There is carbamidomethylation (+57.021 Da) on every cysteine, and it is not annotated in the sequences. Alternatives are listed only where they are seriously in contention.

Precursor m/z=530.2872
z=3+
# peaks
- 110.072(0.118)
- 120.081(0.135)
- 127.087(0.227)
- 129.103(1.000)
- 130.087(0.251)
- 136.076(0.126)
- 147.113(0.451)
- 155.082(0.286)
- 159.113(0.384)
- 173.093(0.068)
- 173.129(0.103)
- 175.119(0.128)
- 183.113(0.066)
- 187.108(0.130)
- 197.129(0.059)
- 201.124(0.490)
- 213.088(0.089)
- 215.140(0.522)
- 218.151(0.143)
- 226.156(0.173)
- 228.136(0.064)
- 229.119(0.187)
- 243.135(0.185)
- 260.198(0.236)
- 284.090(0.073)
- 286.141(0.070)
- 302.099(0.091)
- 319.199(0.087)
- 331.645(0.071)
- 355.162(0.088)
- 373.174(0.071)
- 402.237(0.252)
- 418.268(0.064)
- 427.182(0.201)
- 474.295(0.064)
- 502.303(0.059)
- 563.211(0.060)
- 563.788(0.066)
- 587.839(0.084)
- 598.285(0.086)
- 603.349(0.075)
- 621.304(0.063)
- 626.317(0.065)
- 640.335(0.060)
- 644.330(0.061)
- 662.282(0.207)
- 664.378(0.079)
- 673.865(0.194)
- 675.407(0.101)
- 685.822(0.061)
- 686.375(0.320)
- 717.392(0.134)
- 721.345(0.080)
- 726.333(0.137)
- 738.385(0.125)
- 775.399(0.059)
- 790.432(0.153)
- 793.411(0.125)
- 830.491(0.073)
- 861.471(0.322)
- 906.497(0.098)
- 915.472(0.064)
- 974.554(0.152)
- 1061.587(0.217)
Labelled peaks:
y1: 147.11
y2: 218.15
y3: 319.20
y4: 418.27
y6: 675.41
y7: 790.43
y8: 861.47
y9: 974.55
y10: 1061.59
y11^2: 587.84
y13^2: 673.87
y14^2: 738.39
b2: 243.14
y1-H2O: 129.10
y1-NH3: 130.09
y2-NH3: 201.12
a2: 215.14
int. EGD-H2O: 284.09
int. GDL: 286.14
int. EGD: 302.10
int. DKE-H2O: 355.16
int. DKE: 373.17
Ranked matches: {"LEGDLSLADKEVTAK": 0.95}
Modifications: none | Molecular formula: C68H117N17O26 | Calculated mass: 1587.8356 Da | Explained intensity: 49% | Bond coverage: 12 of 14 | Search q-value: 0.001 | Organism: Homo sapiens | Residues the ladder does not order: G3-D4, K10-E11

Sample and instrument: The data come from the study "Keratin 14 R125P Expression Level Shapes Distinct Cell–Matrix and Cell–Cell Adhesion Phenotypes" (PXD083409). Biological source: Homo sapiens. Recorded for this sample: material: integrin adhesion complexes from keratinocytes; time: 72 h culture; extract: DTBP-crosslinked integrin adhesion complex isolation, in-gel trypsin digestion. The sample was digested using trypsin. The peptides were measured on Q Exactive HF.